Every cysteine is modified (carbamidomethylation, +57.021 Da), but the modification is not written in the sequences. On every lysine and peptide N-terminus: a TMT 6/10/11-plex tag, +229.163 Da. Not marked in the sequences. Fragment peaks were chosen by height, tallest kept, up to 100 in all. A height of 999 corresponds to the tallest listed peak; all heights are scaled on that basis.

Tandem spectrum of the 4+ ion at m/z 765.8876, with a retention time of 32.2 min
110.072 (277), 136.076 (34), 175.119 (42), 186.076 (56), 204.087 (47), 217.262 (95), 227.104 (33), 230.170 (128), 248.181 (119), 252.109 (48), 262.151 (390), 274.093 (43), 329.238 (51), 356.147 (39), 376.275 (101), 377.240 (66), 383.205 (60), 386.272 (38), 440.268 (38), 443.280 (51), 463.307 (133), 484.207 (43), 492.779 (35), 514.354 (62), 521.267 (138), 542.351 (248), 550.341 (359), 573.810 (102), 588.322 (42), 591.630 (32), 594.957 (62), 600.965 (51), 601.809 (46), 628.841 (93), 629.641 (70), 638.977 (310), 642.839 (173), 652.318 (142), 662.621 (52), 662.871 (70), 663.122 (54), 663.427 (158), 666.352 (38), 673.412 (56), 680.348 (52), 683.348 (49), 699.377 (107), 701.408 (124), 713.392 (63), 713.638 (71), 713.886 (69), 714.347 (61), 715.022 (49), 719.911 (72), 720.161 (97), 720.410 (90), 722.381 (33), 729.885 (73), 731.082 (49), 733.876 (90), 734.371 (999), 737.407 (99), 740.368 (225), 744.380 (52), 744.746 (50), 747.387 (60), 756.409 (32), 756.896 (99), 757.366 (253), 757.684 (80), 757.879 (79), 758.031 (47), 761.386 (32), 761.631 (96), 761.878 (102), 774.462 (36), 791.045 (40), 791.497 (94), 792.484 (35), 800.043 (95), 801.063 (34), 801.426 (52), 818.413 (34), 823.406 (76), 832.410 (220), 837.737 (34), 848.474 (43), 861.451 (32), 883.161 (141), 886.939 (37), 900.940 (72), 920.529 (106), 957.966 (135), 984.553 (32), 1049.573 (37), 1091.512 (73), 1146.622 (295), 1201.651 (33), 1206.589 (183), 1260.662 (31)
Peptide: RPPGLEYCYNPSHNPEEQLSSK
Confidence: very strong
Precursor mass error: +1.2 ppm | Observed mass: 3059.521 Da
Annotation:
- immonium H, 110.07
- immonium Y, 136.08
- internal-PE, 227.10
- cleaved tag, 230.17
- internal-HN, 252.11
- internal-PEE, 356.15
- y1, 376.28
- b1, 386.27
- b6^2+, 440.27
- y2, 463.31
- internal-PEEQ, 484.21
- y3, 550.34
- y8^2+, 573.81
- b13^3+, 600.97
- b8^2+, 601.81
- b14^3+, 638.98
- y4, 663.43
- b9^2+, 683.35
- b16^3+, 714.35
- y11-H2O^2+, 733.88
- y11-NH3^2+, 734.37
- b10^2+, 740.37
- b17^3+, 757.37
- p-H2O^4+, 761.39
- p-NH3^4+, 761.63
- p-NH3^4+ 13C, 761.88
- y5-NH3, 774.46
- b18^3+, 800.04
- b12-H2O^2+, 823.41
- b12^2+, 832.41
- b19^3+, 837.74
- b13^2+, 900.94
- y6, 920.53
- b14^2+, 957.97
- y7, 1049.57
- y16^2+, 1091.51
- y8, 1146.62
- y9, 1260.66

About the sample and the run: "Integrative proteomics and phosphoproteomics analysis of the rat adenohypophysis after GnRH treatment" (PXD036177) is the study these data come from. The sample was taken from Rattus norvegicus. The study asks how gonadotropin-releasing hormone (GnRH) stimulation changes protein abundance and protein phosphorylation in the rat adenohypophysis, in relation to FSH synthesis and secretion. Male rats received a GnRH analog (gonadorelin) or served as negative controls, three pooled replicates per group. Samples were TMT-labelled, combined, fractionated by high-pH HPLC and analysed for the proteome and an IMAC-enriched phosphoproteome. Recorded for this sample: material: adenohypophysis; multiplexed conditions: negative control and GnRH (gonadorelin) treated. The proteins were cleaved with trypsin. The peptide ions were fragmented by HCD; the mass spectrometer was Q Exactive HF.